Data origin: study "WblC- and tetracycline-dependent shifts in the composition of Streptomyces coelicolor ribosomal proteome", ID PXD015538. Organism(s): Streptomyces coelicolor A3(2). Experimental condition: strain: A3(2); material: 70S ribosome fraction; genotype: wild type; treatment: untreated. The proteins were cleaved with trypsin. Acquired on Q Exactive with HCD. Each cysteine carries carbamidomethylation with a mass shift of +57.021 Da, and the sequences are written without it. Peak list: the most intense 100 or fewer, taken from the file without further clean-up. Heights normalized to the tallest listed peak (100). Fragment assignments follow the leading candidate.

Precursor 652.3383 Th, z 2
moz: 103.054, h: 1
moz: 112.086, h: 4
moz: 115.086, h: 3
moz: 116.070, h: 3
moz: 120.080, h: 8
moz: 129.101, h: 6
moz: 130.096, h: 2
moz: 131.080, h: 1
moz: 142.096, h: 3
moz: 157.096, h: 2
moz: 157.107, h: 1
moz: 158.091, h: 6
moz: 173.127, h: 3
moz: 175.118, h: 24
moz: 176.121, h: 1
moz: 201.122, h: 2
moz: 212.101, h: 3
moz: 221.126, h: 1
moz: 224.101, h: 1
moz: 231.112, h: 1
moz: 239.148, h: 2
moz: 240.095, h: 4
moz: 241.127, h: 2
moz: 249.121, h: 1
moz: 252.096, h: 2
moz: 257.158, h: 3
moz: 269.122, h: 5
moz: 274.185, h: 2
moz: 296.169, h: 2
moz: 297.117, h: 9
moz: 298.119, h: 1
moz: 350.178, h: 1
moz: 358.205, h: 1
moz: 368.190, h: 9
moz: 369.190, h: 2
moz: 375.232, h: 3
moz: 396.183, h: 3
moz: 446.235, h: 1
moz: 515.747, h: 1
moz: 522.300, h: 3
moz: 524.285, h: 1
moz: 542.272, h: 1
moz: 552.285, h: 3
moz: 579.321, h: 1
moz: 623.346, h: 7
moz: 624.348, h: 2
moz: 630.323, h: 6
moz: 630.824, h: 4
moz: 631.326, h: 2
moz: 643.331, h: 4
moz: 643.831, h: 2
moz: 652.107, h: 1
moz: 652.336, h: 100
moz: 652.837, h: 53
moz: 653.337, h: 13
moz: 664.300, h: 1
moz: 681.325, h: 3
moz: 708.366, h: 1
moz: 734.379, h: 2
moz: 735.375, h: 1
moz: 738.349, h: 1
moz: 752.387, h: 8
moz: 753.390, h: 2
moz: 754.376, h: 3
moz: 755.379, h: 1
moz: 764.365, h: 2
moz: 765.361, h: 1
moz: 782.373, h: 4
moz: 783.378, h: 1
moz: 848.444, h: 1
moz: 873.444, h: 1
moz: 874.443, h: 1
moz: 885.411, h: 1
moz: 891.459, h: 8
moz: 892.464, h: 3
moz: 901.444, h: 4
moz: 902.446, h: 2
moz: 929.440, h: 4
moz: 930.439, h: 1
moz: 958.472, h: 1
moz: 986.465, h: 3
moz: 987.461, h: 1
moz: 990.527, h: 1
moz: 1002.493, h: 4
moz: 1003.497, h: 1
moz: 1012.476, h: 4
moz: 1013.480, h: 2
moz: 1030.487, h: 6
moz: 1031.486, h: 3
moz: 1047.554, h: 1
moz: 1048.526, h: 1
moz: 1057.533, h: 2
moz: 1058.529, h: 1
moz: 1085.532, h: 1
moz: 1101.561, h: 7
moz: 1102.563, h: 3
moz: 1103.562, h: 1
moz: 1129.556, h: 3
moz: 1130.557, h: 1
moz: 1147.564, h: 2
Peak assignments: 175.118 y_1 +R; 274.185 y_2 +V; 375.232 y_3 +T; 522.300 y_4 +F; 623.346 y_5 +T; 752.387 y_6 +E; 240.095 b_3 +[-17.0265]-QGA; 297.117 b_4 +G; 396.183 b_5 +V; 552.285 b_6 +R; 681.325 b_7 +E; 782.373 b_8 +T; 929.440 b_9 +F; 1030.487 b_10 +T; 515.747 b_10²⁺; 1129.556 b_11 +V; 157.107 y_1-H2O; 158.091 y_1-NH3; 257.158 y_2-NH3; 358.205 y_3-NH3; 734.379 y_6-H2O; 891.459 y_7-NH3; 446.235 y_7-NH3²⁺; 990.527 y_8-NH3; 1047.554 y_9-NH3; 664.300 b_7-NH3; 764.365 b_8-H2O; 1012.476 b_10-H2O; 212.101 a_3; 269.122 a_4; 368.190 a_5; 754.376 a_8; 901.444 a_9; 1002.493 a_10; 1101.561 a_11; 643.331 precursor-H2O²⁺; 652.336 precursor²⁺; 129.101 int. GV-CO; 157.096 int. GV; 173.127 int. TV-CO; 201.122 int. TV; 221.126 int. TF-CO; 231.112 int. TF-H2O; 249.121 int. TF; 112.086 imm(R-NH3); 120.080 imm(F); 176.121 y_1+i; 298.119 b_4+i; 369.190 a_5+i; 624.348 y_5+i; 643.831 precursor-H2O²⁺+i; 652.837 precursor²⁺+i; 653.337 precursor²⁺+2i; 753.390 y_6+i; 755.379 a_8+i; 765.361 b_8-H2O+i; 783.378 b_8+i; 892.464 y_7-NH3+i; 902.446 a_9+i; 930.439 b_9+i; 1003.497 a_10+i; 1013.480 b_10-H2O+i; 1031.486 b_10+i; 1102.563 a_11+i; 1103.562 a_11+2i; 1130.557 b_11+i
Candidate sequences:
* [-17.0265]-QGAGVRETFTVR | 99%
Modifications: cyclisation to pyroglutamate on the N-terminus; Elemental formula: C56H90N18O18; Bonds covered: 9 of 11; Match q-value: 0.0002; Species: Streptomyces coelicolor; Measured neutral mass: 1302.662 Da; Residues the ladder does not order: Q1-A3